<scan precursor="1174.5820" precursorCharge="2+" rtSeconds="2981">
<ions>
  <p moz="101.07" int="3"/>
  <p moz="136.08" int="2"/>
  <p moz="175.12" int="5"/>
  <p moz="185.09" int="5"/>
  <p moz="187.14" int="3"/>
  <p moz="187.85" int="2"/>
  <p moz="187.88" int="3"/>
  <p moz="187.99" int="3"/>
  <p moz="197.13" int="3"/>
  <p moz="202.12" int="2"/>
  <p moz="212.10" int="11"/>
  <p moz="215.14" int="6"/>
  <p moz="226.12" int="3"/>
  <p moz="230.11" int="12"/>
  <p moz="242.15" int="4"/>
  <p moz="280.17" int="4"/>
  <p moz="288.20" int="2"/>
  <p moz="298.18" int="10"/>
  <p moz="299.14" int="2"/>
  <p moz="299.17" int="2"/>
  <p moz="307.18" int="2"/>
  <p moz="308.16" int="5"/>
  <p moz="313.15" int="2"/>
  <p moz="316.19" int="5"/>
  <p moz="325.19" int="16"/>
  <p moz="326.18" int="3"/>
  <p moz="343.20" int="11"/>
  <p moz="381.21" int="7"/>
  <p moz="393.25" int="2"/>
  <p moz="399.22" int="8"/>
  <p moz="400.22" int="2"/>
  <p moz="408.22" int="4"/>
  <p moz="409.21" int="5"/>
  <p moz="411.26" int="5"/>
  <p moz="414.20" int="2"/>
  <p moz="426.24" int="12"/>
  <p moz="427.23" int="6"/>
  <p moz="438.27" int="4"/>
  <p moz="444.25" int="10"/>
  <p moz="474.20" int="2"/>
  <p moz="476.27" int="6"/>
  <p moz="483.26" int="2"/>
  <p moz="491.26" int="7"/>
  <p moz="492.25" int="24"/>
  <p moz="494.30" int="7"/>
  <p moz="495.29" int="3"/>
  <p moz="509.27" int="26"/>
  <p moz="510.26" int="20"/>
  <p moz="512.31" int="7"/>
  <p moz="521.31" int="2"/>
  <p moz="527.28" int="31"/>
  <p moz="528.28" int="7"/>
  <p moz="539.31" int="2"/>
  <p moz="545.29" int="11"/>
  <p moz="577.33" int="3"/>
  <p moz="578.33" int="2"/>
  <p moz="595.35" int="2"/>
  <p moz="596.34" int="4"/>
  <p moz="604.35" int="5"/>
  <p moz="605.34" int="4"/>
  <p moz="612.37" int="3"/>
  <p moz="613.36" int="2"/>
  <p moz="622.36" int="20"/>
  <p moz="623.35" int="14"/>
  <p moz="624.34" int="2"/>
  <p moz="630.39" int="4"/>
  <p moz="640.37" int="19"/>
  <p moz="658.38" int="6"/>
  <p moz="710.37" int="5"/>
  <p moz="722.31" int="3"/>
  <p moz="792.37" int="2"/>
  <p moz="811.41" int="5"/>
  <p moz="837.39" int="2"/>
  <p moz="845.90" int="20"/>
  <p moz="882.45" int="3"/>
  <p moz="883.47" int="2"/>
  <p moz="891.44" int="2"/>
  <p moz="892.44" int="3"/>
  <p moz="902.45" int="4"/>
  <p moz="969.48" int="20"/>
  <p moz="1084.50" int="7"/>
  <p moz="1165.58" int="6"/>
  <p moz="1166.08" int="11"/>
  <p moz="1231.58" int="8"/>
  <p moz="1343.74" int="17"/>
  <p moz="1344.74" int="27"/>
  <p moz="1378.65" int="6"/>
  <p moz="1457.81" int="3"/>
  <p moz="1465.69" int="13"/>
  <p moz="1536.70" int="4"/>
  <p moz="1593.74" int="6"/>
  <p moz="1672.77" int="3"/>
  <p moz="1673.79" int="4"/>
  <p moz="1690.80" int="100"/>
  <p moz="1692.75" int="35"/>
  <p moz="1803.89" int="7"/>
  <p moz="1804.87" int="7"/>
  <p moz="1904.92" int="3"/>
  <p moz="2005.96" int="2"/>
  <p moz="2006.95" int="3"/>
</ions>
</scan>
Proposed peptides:
  QTITTLPGASFFDSATSFGMIR (0.99)
Modifications: none | Theoretical neutral mass: 2347.1518 Da | Share of listed intensity explained: 56% | Protein match: 3-oxoacid CoA-transferase, B subunit (Celly_1410, F0RHX3) | Residues: 71-92 | Species: Cellulophaga lytica | Neutral mass: 2347.149 Da
What each peak is: y1 +R 175.12, y2 +I 288.20, y4 +GM 476.27, y6 +SF 710.37, y7 +T 811.41, y8 +A 882.45, y9 +S 969.48, y10 +D 1084.50, y11 +F 1231.58, y12 +F 1378.65, y13 +S 1465.69, y14 +A 1536.70, y15 +G 1593.74, y16 +P 1690.80, y16^2+ 845.90, y17 +L 1803.89, y17^2+ 902.45, y18 +T 1904.92, y19 +T 2005.96, b2 +QT 230.11, b3 +I 343.20, b4 +T 444.25, b5 +T 545.29, b6 +L 658.38, y16-H2O 1672.77, y16-NH3 1673.79, y16-NH3^2+ 837.39, b2-H2O 212.10, b3-H2O 325.19, b3-NH3 326.18, b4-H2O 426.24, b4-NH3 427.23, b5-H2O 527.28, b6-H2O 640.37, a1 101.07, a2 202.12, a6 630.39, precursor-H2O^2+ 1165.58, precursor-NH3^2+ 1166.08, internal-TI-CO 187.14, internal-TI-H2O 197.13, internal-TI 215.14, internal-PGA 226.12, internal-TIT-H2O 298.18, internal-PGAS 313.15, internal-TIT 316.19, y19 isotope 2006.95

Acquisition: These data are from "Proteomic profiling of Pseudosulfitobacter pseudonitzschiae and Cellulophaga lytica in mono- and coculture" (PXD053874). Organisms in this study: Cellulophaga lytica and Pseudosulfitobacter pseudonitzschiae. Protease: trypsin. For these measurements the instrument was Orbitrap Exploris 480 and fragmentation was done by HCD.